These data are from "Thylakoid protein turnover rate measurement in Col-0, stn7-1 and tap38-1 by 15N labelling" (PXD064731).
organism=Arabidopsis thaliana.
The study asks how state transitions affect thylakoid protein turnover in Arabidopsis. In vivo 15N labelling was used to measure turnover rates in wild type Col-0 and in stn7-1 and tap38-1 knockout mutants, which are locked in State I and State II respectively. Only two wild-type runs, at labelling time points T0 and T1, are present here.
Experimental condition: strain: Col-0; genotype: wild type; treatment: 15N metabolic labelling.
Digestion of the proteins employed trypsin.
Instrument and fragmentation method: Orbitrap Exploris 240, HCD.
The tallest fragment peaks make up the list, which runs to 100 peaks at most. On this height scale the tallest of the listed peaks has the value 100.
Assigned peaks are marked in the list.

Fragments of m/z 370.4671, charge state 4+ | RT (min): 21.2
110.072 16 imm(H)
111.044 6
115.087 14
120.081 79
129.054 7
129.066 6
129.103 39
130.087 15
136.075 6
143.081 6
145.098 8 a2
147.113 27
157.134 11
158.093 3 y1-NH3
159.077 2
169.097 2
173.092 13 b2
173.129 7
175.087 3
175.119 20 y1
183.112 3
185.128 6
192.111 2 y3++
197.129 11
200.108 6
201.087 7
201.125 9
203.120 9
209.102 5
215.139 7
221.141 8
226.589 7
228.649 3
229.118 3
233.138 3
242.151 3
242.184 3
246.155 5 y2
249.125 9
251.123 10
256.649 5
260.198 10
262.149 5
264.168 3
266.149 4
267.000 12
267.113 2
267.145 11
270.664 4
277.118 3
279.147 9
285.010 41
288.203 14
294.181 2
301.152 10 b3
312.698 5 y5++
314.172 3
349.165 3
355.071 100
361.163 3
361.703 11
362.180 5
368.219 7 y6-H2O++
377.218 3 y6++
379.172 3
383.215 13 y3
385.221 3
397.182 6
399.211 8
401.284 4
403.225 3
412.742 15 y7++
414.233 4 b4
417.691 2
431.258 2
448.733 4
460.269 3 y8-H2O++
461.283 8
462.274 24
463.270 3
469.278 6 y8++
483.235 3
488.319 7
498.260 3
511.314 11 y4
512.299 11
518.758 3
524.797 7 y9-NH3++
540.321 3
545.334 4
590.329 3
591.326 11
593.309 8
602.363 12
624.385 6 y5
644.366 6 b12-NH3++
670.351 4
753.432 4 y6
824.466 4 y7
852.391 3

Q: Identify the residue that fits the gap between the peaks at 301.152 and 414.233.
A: The separation is 113.081, consistent with leucine or isoleucine (L/I) at residue mass 113.084.

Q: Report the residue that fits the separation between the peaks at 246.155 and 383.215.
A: The interval measures 137.060 and matches histidine (H), residue mass 137.059.

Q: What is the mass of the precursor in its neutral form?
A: Evaluating 4 × (m/z − 1.00728) gives 1477.839 Da.

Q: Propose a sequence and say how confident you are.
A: TAQLQLAEIKHAR
Estimated confidence: confident, 99%
Likely interfering peptide: HATSLGGSIIR (3+, m/z 371.21): b2 = 209.102 | y2 = 288.203 | b4 = 397.182 | y3 = 401.284 | y4 = 488.319 | y6 = 602.363